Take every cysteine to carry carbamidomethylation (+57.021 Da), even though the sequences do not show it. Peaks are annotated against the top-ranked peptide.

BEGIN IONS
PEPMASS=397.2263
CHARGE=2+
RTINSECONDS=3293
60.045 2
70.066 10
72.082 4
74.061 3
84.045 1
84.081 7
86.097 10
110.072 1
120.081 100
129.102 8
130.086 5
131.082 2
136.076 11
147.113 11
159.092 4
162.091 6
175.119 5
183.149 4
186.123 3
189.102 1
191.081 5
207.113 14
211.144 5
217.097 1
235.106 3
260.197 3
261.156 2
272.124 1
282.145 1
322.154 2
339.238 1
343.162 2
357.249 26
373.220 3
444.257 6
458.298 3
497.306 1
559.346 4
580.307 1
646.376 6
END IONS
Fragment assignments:
ion	m/z
y1+	147.113
y2+	260.197
y3+	357.249
y4+	458.298
y5+	559.346
y6+	646.376
b2+	235.106
y1-H2O+	129.102
y1-NH3+	130.086
y3-H2O+	339.238
b2-H2O+	217.097
a2+	207.113
internal PL-CO	183.149
internal PL	211.144
S immonium	60.045
P immonium	70.066
T immonium	74.061
K-NH3 immonium	84.081
L/I immonium	86.097
F immonium	120.081
Peptide: FSTTPLK
How sure: secure
Modified residues: none | Molecular formula: C37H60N8O11 | Calculated monoisotopic mass: 792.4382 Da | Mass error: -0.1 ppm | Matched intensity: 78% | Bonds covered: 6 of 6 | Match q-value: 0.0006 | Precursor neutral mass: 792.438 Da | Order not fixed by the main ion series: none

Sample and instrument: The origin of the sample is Glycine max. Experimental condition: material: leaf; setting: growth chamber, vermiculite; time: 28 days after planting. The sample was digested using trypsin. Instrument for these spectra: Q Exactive HF.